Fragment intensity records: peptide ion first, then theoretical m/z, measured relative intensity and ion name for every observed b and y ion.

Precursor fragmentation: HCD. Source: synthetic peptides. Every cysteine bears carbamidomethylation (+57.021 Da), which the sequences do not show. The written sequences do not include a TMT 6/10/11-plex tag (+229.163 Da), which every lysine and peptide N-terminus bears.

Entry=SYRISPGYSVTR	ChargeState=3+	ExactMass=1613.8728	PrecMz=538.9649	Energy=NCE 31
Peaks
175.119, 100 y1;
276.167, 9 y2;
317.202, 7 b1;
318.687, 50 b3²⁺;
375.235, 11 y3;
390.206, 55 y7²⁺;
418.745, 30 b5²⁺;
433.722, 12 y8²⁺;
462.267, 22 y4;
467.271, 4 b6²⁺;
480.266, 15 b2;
495.782, 52 b7²⁺;
568.315, 5 y10²⁺;
577.314, 19 b8²⁺;
620.830, 66 b9²⁺;
625.330, 14 y5;
636.367, 6 b3;
649.846, 5 y11²⁺;
670.364, 66 b10²⁺;
682.352, 31 y6;
720.888, 82 b11²⁺;
779.405, 96 y7;
866.437, 26 y8;
979.521, 22 y9;
1240.652, 5 b9
//

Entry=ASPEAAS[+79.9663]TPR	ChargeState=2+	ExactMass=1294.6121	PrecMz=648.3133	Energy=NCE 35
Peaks
175.119, 87 y1;
272.172, 79 y2;
301.207, 76 b1;
373.219, 38 y3;
388.239, 100 b2;
614.335, 98 b4;
685.372, 52 b5;
756.409, 25 b6
//

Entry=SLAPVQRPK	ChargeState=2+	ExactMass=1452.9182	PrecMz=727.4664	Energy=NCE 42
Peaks
317.202, 77 b1;
376.276, 14 y1;
430.286, 76 b2;
473.328, 100 y2;
477.308, 15 y6²⁺;
491.306, 9 b7²⁺;
501.323, 75 b3;
512.827, 5 y7²⁺;
539.832, 3 b8²⁺;
598.376, 4 b4;
629.430, 3 y3;
697.445, 14 b5;
757.488, 6 y4;
825.503, 8 b6;
953.609, 59 y6;
981.604, 6 b7;
1024.646, 30 y7;
1137.731, 14 y8
//

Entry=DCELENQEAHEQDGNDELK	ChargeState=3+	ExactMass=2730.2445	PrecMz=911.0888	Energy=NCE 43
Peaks
345.197, 57 b1;
376.276, 71 y1;
489.360, 44 y2;
505.228, 28 b2;
618.402, 39 y3;
634.270, 100 b3;
733.429, 12 y4;
747.354, 78 b4;
876.397, 85 b5;
904.494, 26 y6;
990.440, 39 b6;
1019.521, 11 y7;
1118.499, 20 b7;
1247.541, 31 b8;
1318.578, 20 b9
//